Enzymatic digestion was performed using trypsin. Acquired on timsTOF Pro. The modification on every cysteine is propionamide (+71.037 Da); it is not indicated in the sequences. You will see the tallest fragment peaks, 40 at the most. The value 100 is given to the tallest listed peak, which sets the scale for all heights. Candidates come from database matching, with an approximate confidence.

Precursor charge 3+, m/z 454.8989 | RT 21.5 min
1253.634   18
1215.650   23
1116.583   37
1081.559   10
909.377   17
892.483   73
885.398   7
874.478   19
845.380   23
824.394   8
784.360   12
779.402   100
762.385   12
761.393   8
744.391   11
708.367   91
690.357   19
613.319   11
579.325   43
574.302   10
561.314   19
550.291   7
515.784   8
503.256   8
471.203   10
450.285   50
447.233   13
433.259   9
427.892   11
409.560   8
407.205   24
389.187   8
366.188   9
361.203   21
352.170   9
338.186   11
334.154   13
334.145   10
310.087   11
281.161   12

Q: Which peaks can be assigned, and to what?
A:
450.285 y3 +FKR
579.325 y4 +E
708.367 y5 +E
779.402 y6 +A
892.483 y7 +L
1116.583 y9 +SH
1215.650 y10 +V
334.145 b3 +M(+15.99)VS
471.203 b4 +H
784.360 b7 +LAE
433.259 y3-NH3
561.314 y4-H2O
281.161 y4-H2O(2+)
690.357 y5-H2O
761.393 y6-H2O
762.385 y6-NH3
874.478 y7-H2O
550.291 y9-NH3(2+)
407.205 b4-CH4SO

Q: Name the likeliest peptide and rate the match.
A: M(+15.99)VSHLAEEFKR
Posterior probability: 99%

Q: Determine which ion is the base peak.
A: m/z 779.402 is identified as y6, representing the last 6 residues (AEEFKR), charge 1+.

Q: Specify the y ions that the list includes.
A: y3, y4, y5, y6, y7, y9 and y10.

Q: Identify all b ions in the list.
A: b3, b4 and b7.

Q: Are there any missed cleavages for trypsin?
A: Missed cleavage count: 1; located after K10.